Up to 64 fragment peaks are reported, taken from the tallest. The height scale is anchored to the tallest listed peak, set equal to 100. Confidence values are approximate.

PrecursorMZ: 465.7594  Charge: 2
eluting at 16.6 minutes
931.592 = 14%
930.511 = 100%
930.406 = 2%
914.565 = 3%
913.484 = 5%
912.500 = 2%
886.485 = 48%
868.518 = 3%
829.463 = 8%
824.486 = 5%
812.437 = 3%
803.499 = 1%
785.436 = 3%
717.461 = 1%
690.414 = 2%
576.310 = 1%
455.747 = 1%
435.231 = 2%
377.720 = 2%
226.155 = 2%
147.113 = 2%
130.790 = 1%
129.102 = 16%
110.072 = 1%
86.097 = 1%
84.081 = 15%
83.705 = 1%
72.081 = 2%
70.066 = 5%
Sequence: TPRSGVRGT
Match confidence: 0.90
Share of listed intensity explained: 47%
Bond coverage: 3 of 8
Protein match: DNA replication licensing factor MCM4 (MCM4, P33991)
Protein positions: 102-110
Protein's organism: Homo sapiens
Neutral mass: 929.504 Da
Order taken from the database: P2-R3, S4-R7, G8-T9
Peak identities: 70.066 immonium P, 72.081 immonium V, 377.720 b7^2, 576.310 y6, 812.437 y8-17, 829.463 y8, 930.511 p

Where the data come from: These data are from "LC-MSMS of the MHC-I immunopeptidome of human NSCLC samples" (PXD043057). Sample from Homo sapiens. Recorded for this sample: material: lung tumor tissue; clinical group: non-small cell lung carcinoma; extract: MHC class I immunoprecipitation (W6/32), eluted peptides. The analysis was done without digesting the sample with a protease. The instrument in this experiment was orbitrap.